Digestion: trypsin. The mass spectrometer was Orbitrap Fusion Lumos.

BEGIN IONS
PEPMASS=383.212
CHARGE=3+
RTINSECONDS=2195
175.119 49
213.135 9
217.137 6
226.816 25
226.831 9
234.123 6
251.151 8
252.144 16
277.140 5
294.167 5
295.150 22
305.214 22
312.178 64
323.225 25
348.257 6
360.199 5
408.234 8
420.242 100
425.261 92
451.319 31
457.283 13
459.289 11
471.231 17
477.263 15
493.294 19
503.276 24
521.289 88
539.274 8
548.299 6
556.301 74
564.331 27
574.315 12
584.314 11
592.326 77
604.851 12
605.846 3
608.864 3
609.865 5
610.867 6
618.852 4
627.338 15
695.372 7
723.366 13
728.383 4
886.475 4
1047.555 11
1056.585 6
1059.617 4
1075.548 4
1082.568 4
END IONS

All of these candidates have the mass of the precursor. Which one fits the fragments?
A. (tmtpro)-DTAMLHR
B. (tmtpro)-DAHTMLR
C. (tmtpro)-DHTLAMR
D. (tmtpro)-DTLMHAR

Option A. Looking at matched b and y ions, we get 11 for A, 3 for B, 3 for C and 5 for D.

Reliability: 99%
Assigned peaks: y1 (175.119) | y2 (312.178) | y3 (425.261) | y3++ (213.135) | y4 (556.301) | y5 (627.338) | y6 (728.383) | b1 (420.242) | b2 (521.289) | b3 (592.326) | b4 (723.366) | y2-H2O (294.167) | y2-NH3 (295.150) | y3-NH3 (408.234) | y4-NH3 (539.274) | b2-H2O (503.276) | b3-H2O (574.315) | a2 (493.294) | a3 (564.331) | a4 (695.372) | LH internal (251.151) | whole tag (305.214)